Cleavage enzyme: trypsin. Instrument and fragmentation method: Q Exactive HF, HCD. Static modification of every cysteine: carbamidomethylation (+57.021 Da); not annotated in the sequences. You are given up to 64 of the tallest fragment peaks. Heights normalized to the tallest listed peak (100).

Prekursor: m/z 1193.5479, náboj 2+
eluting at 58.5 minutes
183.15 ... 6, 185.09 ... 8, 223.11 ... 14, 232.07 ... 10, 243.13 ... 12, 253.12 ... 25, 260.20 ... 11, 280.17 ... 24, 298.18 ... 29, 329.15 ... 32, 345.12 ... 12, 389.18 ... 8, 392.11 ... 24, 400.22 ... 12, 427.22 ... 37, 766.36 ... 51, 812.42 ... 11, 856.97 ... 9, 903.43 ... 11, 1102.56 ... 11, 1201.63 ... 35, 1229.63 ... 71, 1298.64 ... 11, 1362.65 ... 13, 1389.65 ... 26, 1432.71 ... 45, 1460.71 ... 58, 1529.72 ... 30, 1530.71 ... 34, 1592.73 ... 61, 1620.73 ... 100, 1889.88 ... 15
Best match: VDNVFGDRNLVCACPSIESYA - fairly confident
Mods: only the fixed ones
Chemical formula: C101H156N28O35S2
Calculated monoisotopic mass: 2385.0729 Da
Precursor mass error: +3.5 ppm
Bonds covered: 7 of 20
Measured neutral mass: 2385.081 Da
Peak annotations: [(253.12, "y2"), (766.36, "y7"), (329.15, "b3"), (903.43, "b8"), (1229.63, "b11"), (1389.65, "b12"), (1460.71, "b13"), (1620.73, "b14"), (1201.63, "a11"), (1432.71, "a13"), (1592.73, "a14"), (185.09, "internal PS"), (232.07, "internal CA"), (243.13, "internal IE"), (280.17, "internal PSI-H2O"), (298.18, "internal PSI"), (345.12, "internal CPS"), (392.11, "internal CAC"), (427.22, "internal PSIE")]